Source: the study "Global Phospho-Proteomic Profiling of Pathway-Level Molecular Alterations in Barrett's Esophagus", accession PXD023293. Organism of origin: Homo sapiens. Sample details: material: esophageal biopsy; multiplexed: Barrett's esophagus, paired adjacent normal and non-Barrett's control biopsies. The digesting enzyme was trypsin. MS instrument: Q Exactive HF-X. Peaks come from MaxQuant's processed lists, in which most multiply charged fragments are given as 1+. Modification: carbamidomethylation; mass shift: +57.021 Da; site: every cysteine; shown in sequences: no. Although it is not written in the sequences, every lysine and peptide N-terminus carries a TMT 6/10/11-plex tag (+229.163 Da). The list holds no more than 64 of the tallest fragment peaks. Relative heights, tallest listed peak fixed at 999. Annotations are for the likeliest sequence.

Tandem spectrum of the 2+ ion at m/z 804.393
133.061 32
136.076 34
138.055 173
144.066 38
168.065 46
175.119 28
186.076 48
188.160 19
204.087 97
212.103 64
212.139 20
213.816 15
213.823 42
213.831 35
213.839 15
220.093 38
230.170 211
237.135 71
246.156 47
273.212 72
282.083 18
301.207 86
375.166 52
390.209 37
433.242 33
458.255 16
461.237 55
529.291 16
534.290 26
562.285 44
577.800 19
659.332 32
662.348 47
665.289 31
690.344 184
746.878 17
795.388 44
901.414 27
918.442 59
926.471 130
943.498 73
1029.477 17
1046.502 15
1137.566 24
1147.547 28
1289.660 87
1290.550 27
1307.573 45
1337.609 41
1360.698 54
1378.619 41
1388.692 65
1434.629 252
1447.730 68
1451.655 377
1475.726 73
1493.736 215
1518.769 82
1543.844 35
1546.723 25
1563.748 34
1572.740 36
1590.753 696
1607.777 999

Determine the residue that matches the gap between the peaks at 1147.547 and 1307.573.
For a gap of 160.026, the match is cysteine (C) with carbamidomethylation, with residue mass 160.031.

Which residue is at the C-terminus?
Residue: asparagine (N).

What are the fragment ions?
133.061 [y1], 136.076 [imm. Y], 220.093 [y2], 230.170 [cleaved tag], 273.212 [a1], 301.207 [b1], 375.166 [int PNY], 433.242 [a2], 461.237 [b2], 534.290 [a3], 562.285 [b3], 577.800 [b8 2+], 659.332 [b9 2+], 662.348 [a4], 665.289 [y6], 690.344 [b4], 795.388 [precursor-H2O 2+], 901.414 [y8-NH3], 918.442 [y8], 926.471 [b6-NH3], 943.498 [b6], 1029.477 [y9-NH3], 1046.502 [y9], 1137.566 [b8-NH3], 1147.547 [y10], 1290.550 [y11-NH3], 1307.573 [y11], 1360.698 [a10], 1388.692 [b10], 1447.730 [a11], 1475.726 [b11], 1607.777 [precursor]

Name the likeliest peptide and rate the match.
ACTQPRPNYASN
Confidence: 0.99

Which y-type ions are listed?
y1, y2, y6, y8, y9, y10 and y11.